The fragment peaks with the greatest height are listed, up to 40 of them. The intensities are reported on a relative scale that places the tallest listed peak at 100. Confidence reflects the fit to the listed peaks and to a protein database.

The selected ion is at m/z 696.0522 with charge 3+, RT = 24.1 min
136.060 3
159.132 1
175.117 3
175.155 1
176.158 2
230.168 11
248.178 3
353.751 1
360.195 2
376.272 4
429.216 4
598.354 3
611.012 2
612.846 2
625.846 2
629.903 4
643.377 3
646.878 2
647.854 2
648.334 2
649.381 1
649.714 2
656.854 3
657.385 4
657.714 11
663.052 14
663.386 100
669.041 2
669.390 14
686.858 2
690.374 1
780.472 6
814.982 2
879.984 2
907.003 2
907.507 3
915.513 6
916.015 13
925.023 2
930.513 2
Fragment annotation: 175.117 (y1), 360.195 (y3), 780.472 (b8++), 429.216 (y4-H3PO4), 814.982 (b9-H3PO4++), 663.386 (precursor-H3PO4+++), 690.374 (precursor-NH3+++), 230.168 (intact tag)
Peptide candidates:
1) [TMT6plex]-K[TMT6plex]FPNAAK[TMT6plex]DS[Phospho]QGR (prob. 0.90)
Modified residues: a TMT 6/10/11-plex tag on the N-terminus, a TMT 6/10/11-plex tag on K1, a TMT 6/10/11-plex tag on K7 and phosphorylation on S9
Error: +0.3 ppm
Backbone bonds with an ion: 3 of 11
From protein: Inosine-5'-monophosphate dehydrogenase (guaB, Q97FM8)
Order taken from the database: K1-D8, Q10-G11

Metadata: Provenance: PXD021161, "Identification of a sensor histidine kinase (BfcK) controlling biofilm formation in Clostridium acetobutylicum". The biological material was derived from Clostridium acetobutylicum. The proteins had been digested by trypsin. Spectra from Q Exactive, fragmentation method HCD.